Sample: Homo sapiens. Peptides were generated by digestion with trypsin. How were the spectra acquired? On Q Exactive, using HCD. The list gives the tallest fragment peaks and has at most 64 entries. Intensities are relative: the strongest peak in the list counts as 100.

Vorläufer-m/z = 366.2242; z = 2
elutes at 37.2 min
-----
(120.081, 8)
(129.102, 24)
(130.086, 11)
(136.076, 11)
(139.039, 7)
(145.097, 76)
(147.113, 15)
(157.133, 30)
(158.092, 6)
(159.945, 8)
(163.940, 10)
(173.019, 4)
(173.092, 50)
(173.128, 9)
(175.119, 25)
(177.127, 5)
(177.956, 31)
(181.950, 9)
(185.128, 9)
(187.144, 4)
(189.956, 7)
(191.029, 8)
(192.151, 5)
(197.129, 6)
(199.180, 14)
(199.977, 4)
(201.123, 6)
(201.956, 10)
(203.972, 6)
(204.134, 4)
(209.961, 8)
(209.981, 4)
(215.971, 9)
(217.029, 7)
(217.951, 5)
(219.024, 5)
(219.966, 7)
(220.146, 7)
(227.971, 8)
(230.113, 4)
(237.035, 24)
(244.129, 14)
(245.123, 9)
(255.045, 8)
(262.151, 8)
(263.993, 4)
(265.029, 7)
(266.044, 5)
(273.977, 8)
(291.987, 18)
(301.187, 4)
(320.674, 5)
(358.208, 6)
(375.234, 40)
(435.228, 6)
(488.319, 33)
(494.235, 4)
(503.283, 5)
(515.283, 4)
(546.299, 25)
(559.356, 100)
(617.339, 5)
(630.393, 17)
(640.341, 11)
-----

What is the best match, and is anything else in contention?
- TAAIISR, good

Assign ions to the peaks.
559.356 y5, 145.097 a2, 173.092 b2, 375.234 y3, 488.319 y4, 157.133 internal AI-28, 175.119 y1, 630.393 y6, 244.129 b3, 245.123 y2-17, 173.128 internal IS-28, 185.128 internal AI, 262.151 y2, 358.208 y3-17, 158.092 y1-17, 201.123 internal IS